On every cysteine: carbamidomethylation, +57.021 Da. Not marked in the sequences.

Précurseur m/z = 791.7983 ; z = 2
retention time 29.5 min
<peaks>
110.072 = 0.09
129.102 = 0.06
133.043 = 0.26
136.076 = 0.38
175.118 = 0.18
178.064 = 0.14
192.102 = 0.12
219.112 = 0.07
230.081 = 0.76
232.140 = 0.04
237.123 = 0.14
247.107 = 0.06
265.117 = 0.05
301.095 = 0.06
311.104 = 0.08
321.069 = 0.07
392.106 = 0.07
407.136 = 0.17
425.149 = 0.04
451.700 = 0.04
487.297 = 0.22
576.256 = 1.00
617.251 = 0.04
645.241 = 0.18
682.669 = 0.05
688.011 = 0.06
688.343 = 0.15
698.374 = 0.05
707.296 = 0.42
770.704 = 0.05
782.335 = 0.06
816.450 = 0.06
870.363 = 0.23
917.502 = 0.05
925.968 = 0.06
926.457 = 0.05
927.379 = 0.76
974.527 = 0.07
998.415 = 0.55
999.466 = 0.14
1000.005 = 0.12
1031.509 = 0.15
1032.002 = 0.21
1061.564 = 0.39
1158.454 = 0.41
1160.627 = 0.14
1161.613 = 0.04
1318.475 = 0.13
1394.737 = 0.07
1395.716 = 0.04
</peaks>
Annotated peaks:
175.118 y1 +R
232.140 y2 +G
576.256 y5 +PCS
707.296 y6 +M
870.363 y7 +Y
927.379 y8 +G
998.415 y9 +A
1158.454 y10 +C
1318.475 y11 +C
265.117 b2 +YT
425.149 b3 +C
247.107 b2-18
407.136 b3-18
237.123 a2
321.069 int(CC)
392.106 int(CCA)
133.043 imm(C(cam))
136.076 imm(Y)
Candidate peptides:
1) YTCCAGYMPCSGR, probability 99%
Chemical formula: C63H95N19O21S4
Calculated mass: 1581.5833 Da
Mass error: -0.8 ppm
Intensity explained: 56%
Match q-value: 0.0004
Neutral mass: 1581.582 Da
Stretches of unproven order: Y1-T2, P9-S11

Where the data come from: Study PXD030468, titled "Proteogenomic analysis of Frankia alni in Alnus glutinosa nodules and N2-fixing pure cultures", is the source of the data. Proteolysis was carried out with trypsin. MS instrument: Q Exactive HF.